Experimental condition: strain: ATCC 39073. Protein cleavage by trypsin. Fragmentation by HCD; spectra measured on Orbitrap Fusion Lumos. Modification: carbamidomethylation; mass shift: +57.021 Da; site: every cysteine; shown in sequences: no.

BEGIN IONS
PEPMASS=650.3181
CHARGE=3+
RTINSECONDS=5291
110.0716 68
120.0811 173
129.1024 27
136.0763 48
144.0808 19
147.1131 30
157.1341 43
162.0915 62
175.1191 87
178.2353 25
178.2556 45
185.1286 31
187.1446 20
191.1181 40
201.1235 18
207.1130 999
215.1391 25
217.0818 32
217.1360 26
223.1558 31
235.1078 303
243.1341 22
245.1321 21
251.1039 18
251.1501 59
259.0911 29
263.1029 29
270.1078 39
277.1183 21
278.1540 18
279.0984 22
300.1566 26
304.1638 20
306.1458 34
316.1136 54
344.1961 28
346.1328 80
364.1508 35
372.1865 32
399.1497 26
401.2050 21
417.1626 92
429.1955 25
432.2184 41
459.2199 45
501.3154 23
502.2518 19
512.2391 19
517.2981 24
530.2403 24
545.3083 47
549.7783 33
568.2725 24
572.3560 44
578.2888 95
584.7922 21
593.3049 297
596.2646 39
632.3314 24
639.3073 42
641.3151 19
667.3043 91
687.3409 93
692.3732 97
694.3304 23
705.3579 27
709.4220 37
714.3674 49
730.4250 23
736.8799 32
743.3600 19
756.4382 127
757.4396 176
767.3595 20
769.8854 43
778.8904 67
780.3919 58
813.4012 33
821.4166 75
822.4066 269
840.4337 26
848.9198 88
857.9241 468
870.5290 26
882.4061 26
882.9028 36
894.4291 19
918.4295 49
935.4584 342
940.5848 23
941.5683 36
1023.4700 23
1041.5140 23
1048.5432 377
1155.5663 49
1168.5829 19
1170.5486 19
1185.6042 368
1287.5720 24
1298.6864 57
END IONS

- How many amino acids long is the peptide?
  16 residues long.

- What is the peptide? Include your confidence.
  SFASEEIHLNEFLQER - very high, 99%

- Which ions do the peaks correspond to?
  110.0716 imm H | 120.0811 imm F | 175.1191 y(1) | 207.1130 a(2) | 215.1391 internal EI-CO | 217.0818 internal SE | 223.1558 internal IH-CO | 235.1078 b(2) | 243.1341 internal EI | 251.1501 internal IH | 259.0911 internal EE | 277.1183 internal EF | 304.1638 y(2) | 306.1458 b(3) | 417.1626 internal ASEE | 432.2184 y(3) | 545.3083 y(4) | 584.7922 y(9)-NH3++ | 593.3049 y(9)++ | 692.3732 y(5) | 705.3579 y(11)-H2O++ | 714.3674 y(11)++ | 769.8854 y(12)-H2O++ | 778.8904 y(12)++ | 813.4012 y(13)-H2O++ | 821.4166 y(6) | 822.4066 y(13)++ | 848.9198 y(14)-H2O++ | 857.9241 y(14)++ | 918.4295 y(7)-NH3 | 935.4584 y(7) | 1048.5432 y(8) | 1168.5829 y(9)-NH3 | 1185.6042 y(9) | 1298.6864 y(10)

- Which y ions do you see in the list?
  y1, y2, y3, y4, y5, y6, y7, y8, y9, y10, y11, y12, y13 and y14.

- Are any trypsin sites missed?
  No missed sites.

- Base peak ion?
  That peak, m/z 207.1130, is a(2): the first 2 residues (SF), charge 1+, minus CO.